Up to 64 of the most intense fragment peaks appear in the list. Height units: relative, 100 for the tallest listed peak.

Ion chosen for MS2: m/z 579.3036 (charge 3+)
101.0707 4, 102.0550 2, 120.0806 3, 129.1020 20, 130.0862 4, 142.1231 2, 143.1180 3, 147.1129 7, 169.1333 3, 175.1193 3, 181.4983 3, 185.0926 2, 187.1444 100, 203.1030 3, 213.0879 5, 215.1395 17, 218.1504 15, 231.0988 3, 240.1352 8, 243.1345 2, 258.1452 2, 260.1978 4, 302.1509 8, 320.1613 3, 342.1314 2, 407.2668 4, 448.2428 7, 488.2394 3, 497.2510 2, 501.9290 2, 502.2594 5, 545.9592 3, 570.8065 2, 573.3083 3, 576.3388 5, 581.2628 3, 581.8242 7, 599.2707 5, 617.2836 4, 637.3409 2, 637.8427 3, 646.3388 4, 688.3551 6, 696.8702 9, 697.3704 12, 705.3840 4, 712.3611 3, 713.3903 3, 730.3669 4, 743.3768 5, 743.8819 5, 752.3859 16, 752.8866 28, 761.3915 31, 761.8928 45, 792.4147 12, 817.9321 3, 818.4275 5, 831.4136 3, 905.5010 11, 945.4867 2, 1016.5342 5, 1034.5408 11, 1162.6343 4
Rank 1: TIETEKELSEKTEAK
Assignment confidence: confident, 99%
Competing matches: none
Calculated mass: 1734.8887 Da | Share of listed intensity explained: 82% | Cleavages seen: 13 of 14 | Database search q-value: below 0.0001 | Source protein: ATP synthase subunit alpha (TGRH88_034710, A0A7J6K5K9) | Position in protein: 534-548 | Precursor neutral mass: 1734.889 Da | Stretches of unproven order: T12-E13
Assigned peaks:
* 102.06 = Imm-E
* 129.10 = y1-H2O+
* 130.09 = y1-NH3+
* 147.11 = y1+
* 187.14 = a2+
* 203.10 = internal-ET-CO
* 213.09 = internal-ET-H2O
* 215.14 = b2+
* 218.15 = y2+
* 231.10 = internal-ET
* 240.14 = internal-EK-H2O
* 243.13 = internal-IE
* 258.15 = internal-EK
* 448.24 = y4+
* 488.24 = internal-ETEK
* 573.31 = precursor-H2O+++
* 576.34 = y5+
* 581.82 = y10++
* 637.34 = y11-H2O++
* 637.84 = y11-H2O++ M+1
* 646.34 = y11++
* 688.36 = y6-NH3+
* 696.87 = y12++
* 697.37 = y12++ M+1
* 705.38 = y6+
* 752.39 = y13-H2O++
* 752.89 = y13-NH3++
* 761.39 = y13++
* 761.89 = y13++ M+1
* 792.41 = y7+
* 817.93 = y14++
* 818.43 = y14++ M+1
* 831.41 = b7+
* 905.50 = y8+
* 1016.53 = y9-H2O+
* 1034.54 = y9+
* 1162.63 = y10+

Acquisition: The sample was taken from Toxoplasma gondii ME49. The proteins had been digested by trypsin. Run on Orbitrap Eclipse.